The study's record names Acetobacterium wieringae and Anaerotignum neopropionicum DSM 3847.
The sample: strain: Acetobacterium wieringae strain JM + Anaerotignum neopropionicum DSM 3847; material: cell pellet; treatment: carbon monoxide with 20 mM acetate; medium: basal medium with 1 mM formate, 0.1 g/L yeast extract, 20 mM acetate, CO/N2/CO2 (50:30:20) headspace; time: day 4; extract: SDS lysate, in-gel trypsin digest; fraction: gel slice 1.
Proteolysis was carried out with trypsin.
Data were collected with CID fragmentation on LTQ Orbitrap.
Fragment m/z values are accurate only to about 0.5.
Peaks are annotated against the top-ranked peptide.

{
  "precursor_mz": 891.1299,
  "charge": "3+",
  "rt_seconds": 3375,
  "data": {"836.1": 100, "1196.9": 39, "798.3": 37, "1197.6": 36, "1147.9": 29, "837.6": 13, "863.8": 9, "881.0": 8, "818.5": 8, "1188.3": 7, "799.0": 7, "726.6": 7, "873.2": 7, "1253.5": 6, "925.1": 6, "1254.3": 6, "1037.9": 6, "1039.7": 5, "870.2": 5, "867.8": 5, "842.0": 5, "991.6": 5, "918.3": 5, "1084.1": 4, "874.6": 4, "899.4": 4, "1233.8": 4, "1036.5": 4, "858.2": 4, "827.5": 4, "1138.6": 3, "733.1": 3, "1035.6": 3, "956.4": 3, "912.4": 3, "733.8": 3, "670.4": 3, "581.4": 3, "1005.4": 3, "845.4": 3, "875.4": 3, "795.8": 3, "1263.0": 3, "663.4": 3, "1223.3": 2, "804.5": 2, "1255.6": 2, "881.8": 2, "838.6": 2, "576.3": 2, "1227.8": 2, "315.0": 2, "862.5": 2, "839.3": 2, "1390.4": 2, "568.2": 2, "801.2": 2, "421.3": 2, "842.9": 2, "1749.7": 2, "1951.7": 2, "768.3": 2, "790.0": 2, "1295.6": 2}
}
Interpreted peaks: 836.1 y7, 1036.5 y9 +LS, 1255.6 b13, 1147.9 b23²⁺, 1196.9 b24²⁺ +V, 576.3 y5-NH3
ID: DGVDPIGAMGNDIPLAVLSDKSQVLF (fairly confident, 90%)
Calculated monoisotopic mass: 2670.3575 Da
Precursor mass error: +3.9 ppm
Explained intensity: 37%
Cleavages seen: 5 of 25